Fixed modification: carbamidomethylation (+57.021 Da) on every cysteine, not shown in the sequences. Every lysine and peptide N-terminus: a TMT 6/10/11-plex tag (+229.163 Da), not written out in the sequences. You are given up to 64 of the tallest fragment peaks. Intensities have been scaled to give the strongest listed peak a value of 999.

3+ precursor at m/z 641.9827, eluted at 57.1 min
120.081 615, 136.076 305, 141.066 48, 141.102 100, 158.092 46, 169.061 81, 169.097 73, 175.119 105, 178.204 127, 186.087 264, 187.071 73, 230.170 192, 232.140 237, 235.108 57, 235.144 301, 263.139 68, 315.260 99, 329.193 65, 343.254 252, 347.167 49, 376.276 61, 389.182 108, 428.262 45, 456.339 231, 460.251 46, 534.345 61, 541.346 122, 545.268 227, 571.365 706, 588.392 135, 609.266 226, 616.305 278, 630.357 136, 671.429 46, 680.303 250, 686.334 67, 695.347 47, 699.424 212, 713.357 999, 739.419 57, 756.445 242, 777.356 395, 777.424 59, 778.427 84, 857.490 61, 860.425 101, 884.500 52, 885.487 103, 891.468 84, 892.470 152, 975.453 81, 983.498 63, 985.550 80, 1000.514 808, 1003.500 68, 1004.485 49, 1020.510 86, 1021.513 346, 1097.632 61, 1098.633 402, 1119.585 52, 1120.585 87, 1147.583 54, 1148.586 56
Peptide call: ILDQGEDFPASEM[+15.9949]AR (confidence 99%)
Mods: oxidation on M13
Formula: C79[13C]4H131N20[15N]O29S
Theoretical neutral mass: 1922.9247 Da
Precursor mass error: +0.8 ppm
Share of listed intensity explained: 67%
Protein: Endoplasmic reticulum resident protein 29 (Erp29, P57759)
Position in protein: 211-225
Species: Mus musculus
Observed mass: 1922.926 Da
Residues the ladder does not order: S11-A14
Annotated peaks: 120.081 is immonium F, 141.102 is internal PA-CO, 158.092 is y1-NH3, 169.061 is internal GE-H2O, 169.097 is internal PA, 175.119 is y1, 186.087 is internal QG, 187.071 is internal GE, 230.170 is intact tag, 315.260 is a1, 329.193 is y3-CH4SO, 343.254 is b1, 389.182 is y7++, 456.339 is b2, 545.268 is y5-CH4SO, 571.365 is b3, 609.266 is y5, 616.305 is y6-CH4SO, 671.429 is a4, 680.303 is y6, 699.424 is b4, 713.357 is y7-CH4SO, 739.419 is b5-NH3, 756.445 is b5, 777.356 is y7, 857.490 is a6, 860.425 is y8-CH4SO, 885.487 is b6, 975.453 is y9-CH4SO, 1000.514 is b7, 1119.585 is a8, 1147.583 is b8, 1148.586 is b8 iso1

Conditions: The sample under study is from Mus musculus. Sample conditions: run type: fraction series; material: liver; genotype: Hlcs floxed; time: 24 h fasted; tmt mix: eGFP-injected control and iCre-injected Hlcs liver knockout; fraction: 22. Digestion protease: trypsin. Acquisition details: instrument Orbitrap Fusion Lumos, fragmentation HCD.